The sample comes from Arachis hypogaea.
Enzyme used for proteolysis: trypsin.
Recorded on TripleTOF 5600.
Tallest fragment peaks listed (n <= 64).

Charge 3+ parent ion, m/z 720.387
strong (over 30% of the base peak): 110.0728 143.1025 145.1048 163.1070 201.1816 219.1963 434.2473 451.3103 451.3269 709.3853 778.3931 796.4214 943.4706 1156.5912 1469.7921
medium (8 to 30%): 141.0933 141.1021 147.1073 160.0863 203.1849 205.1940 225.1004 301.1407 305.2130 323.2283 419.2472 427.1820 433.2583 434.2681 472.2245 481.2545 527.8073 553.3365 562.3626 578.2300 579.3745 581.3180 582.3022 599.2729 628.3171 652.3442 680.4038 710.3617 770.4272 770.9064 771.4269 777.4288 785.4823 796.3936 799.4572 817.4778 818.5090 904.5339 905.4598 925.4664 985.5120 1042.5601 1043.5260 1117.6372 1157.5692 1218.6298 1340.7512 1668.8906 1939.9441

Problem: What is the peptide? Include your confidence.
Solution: [iTRAQ8plex]-EFAGSFVNVSHTQK[iTRAQ8plex]
Posterior probability: 99%

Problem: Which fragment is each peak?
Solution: {"y1": 451.3103, "imm(H)": 110.0728, "b5-H2O": 778.3931, "b5": 796.4214, "b6": 943.4706, "b1": 434.2473, "b8": 1156.5912, "b4": 709.3853, "b6-H2O": 925.4664, "b2": 581.3180, "cleaved tag": 305.2130, "a2": 553.3365, "y2": 579.3745, "b7": 1042.5601, "y4-H2O": 799.4572, "y4": 817.4778, "y7": 1117.6372}

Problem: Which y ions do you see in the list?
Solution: y1, y2, y4 and y7.

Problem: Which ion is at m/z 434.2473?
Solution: mz=434.2473; ion=b1; description=the first residue (E), charge 1+

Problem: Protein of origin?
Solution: Tyrosinase copper-binding domain-containing protein (Ahy_A03g011634, A0A445DRA1), residues 505 to 518 (other genes whose proteins hold it: 1).

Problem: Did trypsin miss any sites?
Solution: Missed cleavages: none.